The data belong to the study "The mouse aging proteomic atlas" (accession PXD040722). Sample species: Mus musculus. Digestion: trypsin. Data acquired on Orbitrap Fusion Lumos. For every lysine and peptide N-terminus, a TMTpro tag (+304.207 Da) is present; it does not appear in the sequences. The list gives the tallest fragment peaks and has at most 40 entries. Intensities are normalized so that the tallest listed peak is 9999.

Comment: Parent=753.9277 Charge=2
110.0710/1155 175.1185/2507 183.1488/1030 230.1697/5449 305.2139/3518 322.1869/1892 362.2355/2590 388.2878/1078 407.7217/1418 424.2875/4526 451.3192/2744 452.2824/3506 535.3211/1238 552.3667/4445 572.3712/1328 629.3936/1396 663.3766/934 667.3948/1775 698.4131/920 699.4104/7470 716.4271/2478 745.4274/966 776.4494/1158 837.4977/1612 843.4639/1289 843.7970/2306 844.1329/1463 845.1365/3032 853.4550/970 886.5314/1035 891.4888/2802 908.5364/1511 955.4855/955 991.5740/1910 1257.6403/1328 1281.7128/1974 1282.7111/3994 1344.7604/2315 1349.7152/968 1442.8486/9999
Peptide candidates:
* FM(+15.99)AGLDTK (very high)
Modifications: oxidation on M2
Formula: C55[13C]14H113N11[15N]4O19S
Bonds covered: 6 of 7
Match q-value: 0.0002
From protein: Phospholipid-transporting ATPase ABCA1 (Abca1, P41233)
Position in protein: 1580-1587
Taxon: Mus musculus
Residues the ladder does not order: G4-L5
Annotation:
110.0710/1155 [unassigned] 175.1185/2507 [unassigned] 183.1488/1030 [unassigned] 230.1697/5449 [unassigned] 305.2139/3518 [tag ion] 322.1869/1892 [unassigned] 362.2355/2590 [unassigned] 388.2878/1078 [unassigned] 407.7217/1418 [unassigned] 424.2875/4526 [a1] 451.3192/2744 [y1] 452.2824/3506 [b1] 535.3211/1238 [b2-CH4SO] 552.3667/4445 [y2] 572.3712/1328 [unassigned] 629.3936/1396 [unassigned] 663.3766/934 [b4-CH4SO] 667.3948/1775 [y3] 698.4131/920 [unassigned] 699.4104/7470 [unassigned] 716.4271/2478 [unassigned] 745.4274/966 [unassigned] 776.4494/1158 [unassigned] 837.4977/1612 [y5] 843.4639/1289 [unassigned] 843.7970/2306 [unassigned] 844.1329/1463 [unassigned] 845.1365/3032 [unassigned] 853.4550/970 [unassigned] 886.5314/1035 [unassigned] 891.4888/2802 [b6-CH4SO] 908.5364/1511 [y6] 955.4855/955 [b6] 991.5740/1910 [y7-CH4SO] 1257.6403/1328 [unassigned] 1281.7128/1974 [unassigned] 1282.7111/3994 [unassigned] 1344.7604/2315 [unassigned] 1349.7152/968 [unassigned] 1442.8486/9999 [unassigned]